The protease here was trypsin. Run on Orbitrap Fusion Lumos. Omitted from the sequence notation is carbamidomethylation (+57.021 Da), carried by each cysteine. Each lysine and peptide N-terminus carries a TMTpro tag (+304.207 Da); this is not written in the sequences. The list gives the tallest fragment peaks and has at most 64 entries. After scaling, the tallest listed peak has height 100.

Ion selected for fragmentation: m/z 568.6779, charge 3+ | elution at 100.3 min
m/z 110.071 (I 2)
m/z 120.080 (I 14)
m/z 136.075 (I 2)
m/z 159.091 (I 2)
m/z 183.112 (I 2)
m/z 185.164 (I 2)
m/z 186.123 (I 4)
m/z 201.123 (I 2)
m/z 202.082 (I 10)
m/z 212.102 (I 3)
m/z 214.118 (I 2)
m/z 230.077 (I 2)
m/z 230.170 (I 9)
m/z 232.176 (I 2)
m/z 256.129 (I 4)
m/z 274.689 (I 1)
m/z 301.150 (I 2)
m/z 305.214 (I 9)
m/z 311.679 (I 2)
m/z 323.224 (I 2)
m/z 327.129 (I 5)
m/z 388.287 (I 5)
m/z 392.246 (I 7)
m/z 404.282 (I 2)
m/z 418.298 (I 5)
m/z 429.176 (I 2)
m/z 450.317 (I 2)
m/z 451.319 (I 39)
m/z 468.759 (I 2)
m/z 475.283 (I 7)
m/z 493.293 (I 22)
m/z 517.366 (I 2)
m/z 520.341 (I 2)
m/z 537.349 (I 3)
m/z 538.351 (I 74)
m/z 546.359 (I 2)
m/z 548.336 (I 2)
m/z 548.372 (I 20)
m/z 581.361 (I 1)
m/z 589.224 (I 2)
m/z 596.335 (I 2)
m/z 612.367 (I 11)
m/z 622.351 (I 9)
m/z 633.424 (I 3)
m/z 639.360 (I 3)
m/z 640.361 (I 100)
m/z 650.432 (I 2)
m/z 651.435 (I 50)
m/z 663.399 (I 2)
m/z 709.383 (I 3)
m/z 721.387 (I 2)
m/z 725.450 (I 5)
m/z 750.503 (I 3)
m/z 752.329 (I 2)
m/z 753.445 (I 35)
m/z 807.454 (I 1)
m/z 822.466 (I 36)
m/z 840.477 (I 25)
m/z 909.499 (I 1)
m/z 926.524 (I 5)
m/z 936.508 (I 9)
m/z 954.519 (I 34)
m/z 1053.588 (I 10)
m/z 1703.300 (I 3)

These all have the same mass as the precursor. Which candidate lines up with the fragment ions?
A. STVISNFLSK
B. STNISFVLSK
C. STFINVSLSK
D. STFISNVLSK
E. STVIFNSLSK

The answer is D. Ion types: b and y; matched: 6 for A, 9 for B, 8 for C, 11 for D and 6 for E.

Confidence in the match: confident
Assigned peaks:
ion	m/z
y1	451.32
y2	538.35
y3	651.44
y4	750.50
b1	392.25
b2	493.29
b3	640.36
b4	753.45
b5	840.48
b6	954.52
b7	1053.59
y2-H2O	520.34
y3-H2O	633.42
b2-H2O	475.28
b3-H2O	622.35
b5-H2O	822.47
b6-H2O	936.51
a3	612.37
a4	725.45
a6	926.52
internal IS-H2O	183.11
internal NV-CO	186.12
internal IS	201.12
internal SN	202.08
internal NV	214.12
internal SNV	301.15
immonium F	120.08
intact tag	305.21